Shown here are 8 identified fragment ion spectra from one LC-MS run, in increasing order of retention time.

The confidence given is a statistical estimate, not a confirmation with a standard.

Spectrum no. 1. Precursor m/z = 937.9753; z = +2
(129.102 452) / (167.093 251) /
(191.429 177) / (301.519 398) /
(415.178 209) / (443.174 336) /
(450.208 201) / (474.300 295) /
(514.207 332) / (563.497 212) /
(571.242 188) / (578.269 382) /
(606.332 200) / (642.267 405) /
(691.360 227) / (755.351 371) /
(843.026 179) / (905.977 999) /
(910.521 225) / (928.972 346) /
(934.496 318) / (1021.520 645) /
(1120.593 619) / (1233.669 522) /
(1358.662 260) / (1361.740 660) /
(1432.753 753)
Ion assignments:
m/z 129.102: y1-H2O
m/z 415.178: a4
m/z 443.174: b4
m/z 450.208: b5-CH4SO
m/z 474.300: y4
m/z 514.207: b5
m/z 578.269: b7-CH4SO
m/z 642.267: b7
m/z 755.351: b8
m/z 905.977: p-CH4SO(2+)
m/z 928.972: p-H2O(2+)
m/z 934.496: y10
m/z 1021.520: y11
m/z 1120.593: y12
m/z 1233.669: y13
m/z 1361.740: y15
m/z 1432.753: y16
Candidate peptides:
- TM[+15.9949]GHAGAIVSGSSGTAQAKK 0.90

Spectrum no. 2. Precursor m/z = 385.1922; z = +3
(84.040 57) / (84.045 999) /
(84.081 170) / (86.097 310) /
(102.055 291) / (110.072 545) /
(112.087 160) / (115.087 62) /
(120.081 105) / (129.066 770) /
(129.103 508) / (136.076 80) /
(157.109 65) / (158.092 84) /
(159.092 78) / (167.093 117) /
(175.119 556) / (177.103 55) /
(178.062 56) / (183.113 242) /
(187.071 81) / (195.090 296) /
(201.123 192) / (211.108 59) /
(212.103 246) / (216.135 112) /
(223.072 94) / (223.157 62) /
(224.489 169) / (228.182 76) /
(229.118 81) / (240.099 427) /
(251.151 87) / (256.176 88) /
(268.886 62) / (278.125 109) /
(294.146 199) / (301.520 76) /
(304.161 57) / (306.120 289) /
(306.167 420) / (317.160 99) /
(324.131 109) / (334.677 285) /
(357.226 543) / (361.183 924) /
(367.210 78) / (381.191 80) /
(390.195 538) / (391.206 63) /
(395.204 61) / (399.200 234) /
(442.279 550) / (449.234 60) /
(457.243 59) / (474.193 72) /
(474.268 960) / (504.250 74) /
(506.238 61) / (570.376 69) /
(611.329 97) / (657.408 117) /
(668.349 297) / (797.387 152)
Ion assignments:
m/z 84.045: E-H2O immonium
m/z 86.097: L/I immonium
m/z 102.055: a1
m/z 110.072: H immonium
m/z 112.087: R-NH3 immonium
m/z 157.109: y1-H2O
m/z 158.092: y1-NH3
m/z 167.093: internal-GH-CO
m/z 175.119: y1
m/z 187.071: internal-EG
m/z 195.090: internal-GH
m/z 201.123: internal-VE-CO
m/z 211.108: internal-VE-H2O
m/z 223.157: internal-HL-CO
m/z 229.118: internal-VE
m/z 240.099: b2-H2O
m/z 251.151: internal-HL
m/z 304.161: y2
m/z 306.120: internal-EGH-H2O
m/z 306.167: y5(2+)
m/z 324.131: internal-EGH
m/z 334.677: y6(2+)
m/z 361.183: y3
m/z 390.195: y7-H2O(2+)
m/z 399.200: y7(2+)
m/z 457.243: y4-NH3
m/z 474.268: y4
m/z 504.250: y9-NH3(2+)
m/z 611.329: y5
m/z 668.349: y6
m/z 797.387: y7
Candidate peptides:
- EQVEGHLGER 0.99

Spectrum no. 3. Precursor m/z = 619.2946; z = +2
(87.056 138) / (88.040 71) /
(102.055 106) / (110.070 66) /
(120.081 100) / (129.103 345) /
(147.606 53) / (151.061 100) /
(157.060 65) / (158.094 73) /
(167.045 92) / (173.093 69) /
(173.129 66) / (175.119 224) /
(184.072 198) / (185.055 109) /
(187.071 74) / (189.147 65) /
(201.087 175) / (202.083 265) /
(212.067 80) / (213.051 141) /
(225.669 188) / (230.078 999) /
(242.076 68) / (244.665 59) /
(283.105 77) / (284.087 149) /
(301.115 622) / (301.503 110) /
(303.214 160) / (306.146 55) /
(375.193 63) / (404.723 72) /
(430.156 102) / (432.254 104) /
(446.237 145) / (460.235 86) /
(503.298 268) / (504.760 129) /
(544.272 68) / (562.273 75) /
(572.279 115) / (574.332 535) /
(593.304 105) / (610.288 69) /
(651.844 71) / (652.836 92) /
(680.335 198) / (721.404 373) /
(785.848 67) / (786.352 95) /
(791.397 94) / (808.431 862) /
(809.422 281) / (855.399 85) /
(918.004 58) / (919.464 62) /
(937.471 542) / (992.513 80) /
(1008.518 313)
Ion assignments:
m/z 87.056: a1
m/z 88.040: D immonium
m/z 102.055: E immonium
m/z 120.081: F immonium
m/z 129.103: y1-H2O
m/z 173.093: internal-AE-CO
m/z 187.071: internal-DA
m/z 201.087: internal-AE
m/z 202.083: a2
m/z 212.067: b2-H2O
m/z 213.051: b2-NH3
m/z 230.078: b2
m/z 283.105: b3-H2O
m/z 284.087: b3-NH3
m/z 301.115: b3
m/z 303.214: y2
m/z 306.146: internal-SFA
m/z 404.723: y7(2+)
m/z 430.156: b4
m/z 432.254: y3
m/z 460.235: y8-H2O(2+)
m/z 503.298: y4
m/z 504.760: y9(2+)
m/z 562.273: y10(2+)
m/z 574.332: y5
m/z 610.288: p-H2O(2+)
m/z 721.404: y6
m/z 791.397: y7-NH3
m/z 808.431: y7
m/z 919.464: y8-H2O
m/z 937.471: y8
m/z 1008.518: y9
Candidate peptides:
- NDAESFAAERK 0.99

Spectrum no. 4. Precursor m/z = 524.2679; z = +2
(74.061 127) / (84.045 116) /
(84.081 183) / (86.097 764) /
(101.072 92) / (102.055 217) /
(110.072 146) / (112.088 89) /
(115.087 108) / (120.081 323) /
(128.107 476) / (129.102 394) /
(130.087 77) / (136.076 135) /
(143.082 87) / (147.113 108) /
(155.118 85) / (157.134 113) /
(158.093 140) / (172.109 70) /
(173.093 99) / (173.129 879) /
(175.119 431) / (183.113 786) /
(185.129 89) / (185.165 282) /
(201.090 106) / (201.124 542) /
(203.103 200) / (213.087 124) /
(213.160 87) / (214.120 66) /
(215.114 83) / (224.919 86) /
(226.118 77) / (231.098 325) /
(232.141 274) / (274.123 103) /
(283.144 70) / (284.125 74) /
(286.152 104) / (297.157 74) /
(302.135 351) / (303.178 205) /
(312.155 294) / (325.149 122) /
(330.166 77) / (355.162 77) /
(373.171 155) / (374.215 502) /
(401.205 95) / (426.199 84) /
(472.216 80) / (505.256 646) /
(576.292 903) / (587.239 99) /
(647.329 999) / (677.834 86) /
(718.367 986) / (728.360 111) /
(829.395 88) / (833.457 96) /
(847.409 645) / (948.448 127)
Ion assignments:
m/z 74.061: T immonium
m/z 84.045: E-H2O immonium
m/z 102.055: E immonium
m/z 112.088: R-NH3 immonium
m/z 115.087: internal-AA-CO
m/z 143.082: internal-AA
m/z 158.093: y1-NH3
m/z 173.129: a2
m/z 175.119: y1
m/z 183.113: b2-H2O
m/z 201.124: b2
m/z 203.103: internal-TE-CO
m/z 213.087: internal-TE-H2O
m/z 214.120: internal-AAA
m/z 215.114: y2-NH3
m/z 231.098: internal-TE
m/z 232.141: y2
m/z 274.123: internal-AAM
m/z 284.125: internal-TEA-H2O
m/z 286.152: y3-NH3
m/z 302.135: internal-TEA
m/z 303.178: y3
m/z 312.155: b3-H2O
m/z 330.166: b3
m/z 373.171: internal-TEAA
m/z 374.215: y4
m/z 401.205: b4
m/z 505.256: y5
m/z 576.292: y6
m/z 647.329: y7
m/z 718.367: y8
m/z 829.395: y9-H2O
m/z 847.409: y9
Candidate peptides:
- VTEAAAMAAGR 0.99

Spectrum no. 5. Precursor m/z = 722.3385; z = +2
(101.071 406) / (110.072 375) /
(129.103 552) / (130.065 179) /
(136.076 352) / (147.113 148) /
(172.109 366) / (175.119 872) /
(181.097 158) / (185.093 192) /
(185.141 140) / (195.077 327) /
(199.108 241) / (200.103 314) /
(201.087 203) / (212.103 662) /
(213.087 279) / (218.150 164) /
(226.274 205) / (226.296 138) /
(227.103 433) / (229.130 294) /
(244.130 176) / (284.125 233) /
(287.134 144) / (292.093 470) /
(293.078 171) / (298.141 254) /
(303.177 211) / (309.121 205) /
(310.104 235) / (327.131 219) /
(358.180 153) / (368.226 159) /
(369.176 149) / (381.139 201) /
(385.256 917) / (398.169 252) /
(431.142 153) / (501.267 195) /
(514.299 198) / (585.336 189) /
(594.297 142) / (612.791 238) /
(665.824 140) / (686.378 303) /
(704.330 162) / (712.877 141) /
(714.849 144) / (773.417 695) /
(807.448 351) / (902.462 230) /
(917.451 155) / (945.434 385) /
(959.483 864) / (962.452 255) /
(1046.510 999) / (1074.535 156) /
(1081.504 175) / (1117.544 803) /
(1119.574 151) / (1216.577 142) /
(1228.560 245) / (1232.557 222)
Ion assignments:
m/z 175.119: y1
m/z 185.093: internal-PD-CO
m/z 195.077: b2-NH3
m/z 199.108: internal-EP-CO
m/z 201.087: internal-AE
m/z 212.103: b2
m/z 213.087: internal-PD
m/z 227.103: internal-EP
m/z 284.125: internal-PDA
m/z 298.141: internal-AEP
m/z 309.121: b3-H2O
m/z 310.104: b3-NH3
m/z 327.131: b3
m/z 368.226: y3-NH3
m/z 381.139: b4-NH3
m/z 385.256: y3
m/z 398.169: b4
m/z 514.299: y4
m/z 585.336: y5
m/z 686.378: y6
m/z 773.417: y7
m/z 902.462: y8
m/z 959.483: y9
m/z 1046.510: y10
m/z 1117.544: y11
Candidate peptides:
- NPDASGESTAEPLR 0.99

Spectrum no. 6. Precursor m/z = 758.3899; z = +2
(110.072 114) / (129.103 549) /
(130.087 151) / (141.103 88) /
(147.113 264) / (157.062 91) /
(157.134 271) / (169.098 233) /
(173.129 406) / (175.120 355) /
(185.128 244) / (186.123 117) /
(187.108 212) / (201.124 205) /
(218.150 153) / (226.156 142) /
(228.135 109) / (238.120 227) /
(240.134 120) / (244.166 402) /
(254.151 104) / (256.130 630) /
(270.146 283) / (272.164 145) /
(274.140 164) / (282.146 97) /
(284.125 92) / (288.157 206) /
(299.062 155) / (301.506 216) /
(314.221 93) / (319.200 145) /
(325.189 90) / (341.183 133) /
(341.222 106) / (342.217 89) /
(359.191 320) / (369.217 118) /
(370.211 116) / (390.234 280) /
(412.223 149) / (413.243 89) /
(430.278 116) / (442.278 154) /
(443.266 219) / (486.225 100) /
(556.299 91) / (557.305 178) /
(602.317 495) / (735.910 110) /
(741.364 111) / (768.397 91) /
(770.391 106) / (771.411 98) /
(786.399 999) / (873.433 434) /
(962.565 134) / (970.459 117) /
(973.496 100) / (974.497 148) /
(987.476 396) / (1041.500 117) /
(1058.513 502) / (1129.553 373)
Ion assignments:
m/z 129.103: y1-H2O
m/z 130.087: y1-NH3
m/z 147.113: y1
m/z 157.134: internal-LA-CO
m/z 169.098: b2-H2O
m/z 185.128: internal-LA
m/z 187.108: b2
m/z 201.124: y2-NH3
m/z 218.150: y2
m/z 256.130: b3-H2O
m/z 270.146: internal-SSL-H2O
m/z 274.140: b3
m/z 282.146: internal-PSP
m/z 284.125: internal-PDA
m/z 288.157: internal-SSL
m/z 319.200: y3
m/z 359.191: internal-SSLA
m/z 369.217: b4-H2O
m/z 370.211: internal-LAAN
m/z 390.234: y4
m/z 602.317: y6
m/z 768.397: y8-H2O
m/z 786.399: y8
m/z 873.433: y9
m/z 970.459: y10-NH3
m/z 987.476: y10
m/z 1058.513: y11
m/z 1129.553: y12
Candidate peptides:
- VSSLAANSPSPDATAK 0.99

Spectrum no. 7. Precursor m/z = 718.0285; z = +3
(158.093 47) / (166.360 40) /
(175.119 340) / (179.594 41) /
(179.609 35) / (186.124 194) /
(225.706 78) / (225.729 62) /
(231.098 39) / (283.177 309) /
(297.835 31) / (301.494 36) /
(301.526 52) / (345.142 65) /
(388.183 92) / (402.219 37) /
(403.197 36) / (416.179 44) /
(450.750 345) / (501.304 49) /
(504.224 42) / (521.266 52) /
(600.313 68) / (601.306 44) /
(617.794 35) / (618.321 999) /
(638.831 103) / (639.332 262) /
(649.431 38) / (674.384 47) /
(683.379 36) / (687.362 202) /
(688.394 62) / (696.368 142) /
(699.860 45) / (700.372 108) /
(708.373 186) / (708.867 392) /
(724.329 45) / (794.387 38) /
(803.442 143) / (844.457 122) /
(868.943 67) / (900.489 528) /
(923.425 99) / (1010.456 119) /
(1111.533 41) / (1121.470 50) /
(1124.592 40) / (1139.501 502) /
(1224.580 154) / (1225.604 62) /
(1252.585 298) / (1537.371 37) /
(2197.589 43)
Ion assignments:
m/z 158.093: y1-NH3
m/z 175.119: y1
m/z 186.124: internal-GK
m/z 283.177: internal-PGK
m/z 345.142: b3
m/z 388.183: a4
m/z 402.219: y8(2+)
m/z 403.197: y4-NH3
m/z 416.179: b4
m/z 450.750: y9(2+)
m/z 521.266: y5
m/z 600.313: y6-H2O
m/z 617.794: b11-H2O(2+)
m/z 618.321: y6
m/z 724.329: internal-PRPEDE
m/z 803.442: y8
m/z 868.943: y16(2+)
m/z 900.489: y9
m/z 1010.456: b9
m/z 1139.501: b10
m/z 1224.580: a11
m/z 1252.585: b11
Candidate peptides:
- TDQAPRPEDEIPGKPTSASR 0.90

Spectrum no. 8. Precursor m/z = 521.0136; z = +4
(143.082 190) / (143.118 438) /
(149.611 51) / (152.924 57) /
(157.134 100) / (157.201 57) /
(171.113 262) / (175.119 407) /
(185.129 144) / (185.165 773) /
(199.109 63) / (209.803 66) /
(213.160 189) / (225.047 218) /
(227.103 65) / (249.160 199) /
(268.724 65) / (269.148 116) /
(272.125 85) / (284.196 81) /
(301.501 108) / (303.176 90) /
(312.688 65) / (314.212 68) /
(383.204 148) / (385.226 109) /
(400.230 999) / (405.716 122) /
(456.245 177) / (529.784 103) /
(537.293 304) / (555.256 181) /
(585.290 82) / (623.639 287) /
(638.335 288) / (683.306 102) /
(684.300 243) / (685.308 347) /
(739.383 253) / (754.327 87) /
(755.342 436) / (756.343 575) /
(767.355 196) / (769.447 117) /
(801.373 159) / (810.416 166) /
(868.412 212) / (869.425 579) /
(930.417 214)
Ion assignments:
m/z 175.119: y1
m/z 185.165: a2
m/z 213.160: b2
m/z 269.148: y4(2+)
m/z 303.176: y2
m/z 383.204: y3-NH3
m/z 400.230: y3
m/z 405.716: y7(2+)
m/z 537.293: y4
m/z 585.290: y15(3+)
m/z 623.639: y16(3+)
m/z 638.335: y5
m/z 739.383: y6
m/z 810.416: y7
m/z 868.412: y15-H2O(2+)
Candidate peptides:
- LVDEGRITEEEATTHPQR 0.99

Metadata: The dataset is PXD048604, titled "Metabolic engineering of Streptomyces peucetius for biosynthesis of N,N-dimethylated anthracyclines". Source species: Streptomyces peucetius subsp. caesius. The protease used was trypsin. Acquisition details: instrument Q Exactive HF, fragmentation HCD.